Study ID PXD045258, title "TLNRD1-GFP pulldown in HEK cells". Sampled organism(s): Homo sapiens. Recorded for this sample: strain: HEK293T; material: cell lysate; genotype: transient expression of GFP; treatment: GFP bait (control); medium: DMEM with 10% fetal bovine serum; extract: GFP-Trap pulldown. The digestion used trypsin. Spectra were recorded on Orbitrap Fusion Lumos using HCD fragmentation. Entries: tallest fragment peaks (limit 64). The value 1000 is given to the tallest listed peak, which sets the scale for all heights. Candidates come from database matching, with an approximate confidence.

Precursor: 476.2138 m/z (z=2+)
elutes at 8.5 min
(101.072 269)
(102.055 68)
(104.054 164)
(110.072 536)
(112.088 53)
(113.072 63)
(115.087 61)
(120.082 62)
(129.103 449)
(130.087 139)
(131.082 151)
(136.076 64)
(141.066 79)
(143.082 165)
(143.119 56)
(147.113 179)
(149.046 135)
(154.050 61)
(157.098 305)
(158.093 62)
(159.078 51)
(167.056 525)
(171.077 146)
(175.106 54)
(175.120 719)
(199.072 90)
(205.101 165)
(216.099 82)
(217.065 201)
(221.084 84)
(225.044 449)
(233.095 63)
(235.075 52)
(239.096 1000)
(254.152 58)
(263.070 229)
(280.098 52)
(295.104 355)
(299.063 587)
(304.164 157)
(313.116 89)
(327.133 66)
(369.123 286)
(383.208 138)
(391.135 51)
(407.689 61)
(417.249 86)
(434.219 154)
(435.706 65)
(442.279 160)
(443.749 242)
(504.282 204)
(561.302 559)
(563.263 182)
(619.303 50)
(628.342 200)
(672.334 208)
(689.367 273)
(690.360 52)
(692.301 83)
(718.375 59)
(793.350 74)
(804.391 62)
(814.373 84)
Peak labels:
ion	m/z
Q immonium	101.07
E immonium	102.06
M immonium	104.05
R-NH3 immonium	112.09
y1-NH3	158.09
y1	175.12
b2-CH4SO	199.07
a2	235.08
b2	263.07
y2	304.16
b3-CH4SO	327.13
b3	391.14
y3	417.25
y4	504.28
y5	561.30
y6-NH3	672.33
y6	689.37
y7	804.39
Candidate: M[Oxidation]DQGSIER
Confidence: very high, 99%
Theoretical neutral mass: 950.4127 Da
Error: +0.3 ppm
Explained intensity: 29%
Bond coverage: 7 of 7
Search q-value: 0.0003
Protein: Nipped-B-like protein (NIPBL, Q6KC79)
Neutral mass: 950.413 Da